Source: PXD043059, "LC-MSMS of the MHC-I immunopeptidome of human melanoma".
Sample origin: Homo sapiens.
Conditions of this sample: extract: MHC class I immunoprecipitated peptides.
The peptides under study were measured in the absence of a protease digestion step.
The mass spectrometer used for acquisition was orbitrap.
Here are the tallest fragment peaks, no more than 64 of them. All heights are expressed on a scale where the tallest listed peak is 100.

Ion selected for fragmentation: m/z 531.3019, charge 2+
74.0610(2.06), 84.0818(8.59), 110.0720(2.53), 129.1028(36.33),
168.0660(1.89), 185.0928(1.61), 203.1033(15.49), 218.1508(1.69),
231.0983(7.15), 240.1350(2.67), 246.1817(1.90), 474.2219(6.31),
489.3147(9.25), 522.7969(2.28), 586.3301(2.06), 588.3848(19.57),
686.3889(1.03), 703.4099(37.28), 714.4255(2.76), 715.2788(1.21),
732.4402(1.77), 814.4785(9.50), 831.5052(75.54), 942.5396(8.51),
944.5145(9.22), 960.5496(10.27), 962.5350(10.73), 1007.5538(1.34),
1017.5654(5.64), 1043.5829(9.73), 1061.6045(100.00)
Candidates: {"TEKDVSRKV": "99%"}
Modified residues: none
Molecular formula: C44H80N14O16
Error: +1.5 ppm
Backbone bonds with an ion: 7 of 8
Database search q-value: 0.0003
Precursor neutral mass: 1060.589 Da
Annotated peaks: 246.1817 [y2], 489.3147 [y4], 588.3848 [y5], 703.4099 [y6], 831.5052 [y7], 960.5496 [y8], 231.0983 [b2], 474.2219 [b4], 944.5145 [b8], 686.3889 [y6-NH3], 814.4785 [y7-NH3], 942.5396 [y8-H2O], 74.0610 [a1], 203.1033 [a2], 84.0818 [immonium K-NH3]